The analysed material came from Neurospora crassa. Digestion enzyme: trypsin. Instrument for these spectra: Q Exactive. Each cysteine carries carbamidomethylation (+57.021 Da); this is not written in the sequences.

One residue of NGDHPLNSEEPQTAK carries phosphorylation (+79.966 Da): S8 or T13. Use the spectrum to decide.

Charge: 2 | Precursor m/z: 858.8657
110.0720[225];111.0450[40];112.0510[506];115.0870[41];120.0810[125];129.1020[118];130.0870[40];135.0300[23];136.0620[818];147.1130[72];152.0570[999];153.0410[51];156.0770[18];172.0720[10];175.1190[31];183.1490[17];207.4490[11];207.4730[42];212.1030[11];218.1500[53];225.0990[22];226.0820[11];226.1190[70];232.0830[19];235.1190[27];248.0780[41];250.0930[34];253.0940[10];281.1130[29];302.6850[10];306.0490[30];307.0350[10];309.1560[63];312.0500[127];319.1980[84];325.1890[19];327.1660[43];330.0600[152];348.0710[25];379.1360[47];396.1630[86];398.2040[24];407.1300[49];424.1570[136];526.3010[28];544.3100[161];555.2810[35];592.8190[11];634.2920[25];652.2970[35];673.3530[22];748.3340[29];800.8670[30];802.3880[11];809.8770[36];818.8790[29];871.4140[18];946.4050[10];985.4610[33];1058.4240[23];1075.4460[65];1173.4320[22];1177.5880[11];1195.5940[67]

Ion(s) y3 at 319.1980, y5 at 544.3100 and b10 at 1173.4320: match for S8, no match for T13. It sits on S8: NGDHPLNS(+79.97)EEPQTAK.

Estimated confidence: near certain
Ion assignments:
imm. H 110.0720
y5 544.3100
b4 424.1570
y1-H2O 129.1020
a4 396.1630
y3 319.1980
y1 147.1130
y11-H3PO4 1195.5940
b10-H3PO4 1075.4460
int. PQT-H2O 309.1560
y2 218.1500
b4-NH3 407.1300
int. PQT 327.1660
y1-NH3 130.0870
prec-H3PO4++ 809.8770
y9-H3PO4 985.4610
b7 748.3340
y5-H2O 526.3010
b6 634.2920
int. PQTA 398.2040
b10 1173.4320
y6 673.3530
int. PLN 325.1890
y8-H3PO4 871.4140
y7 802.3880
b2 172.0720
b9-H3PO4 946.4050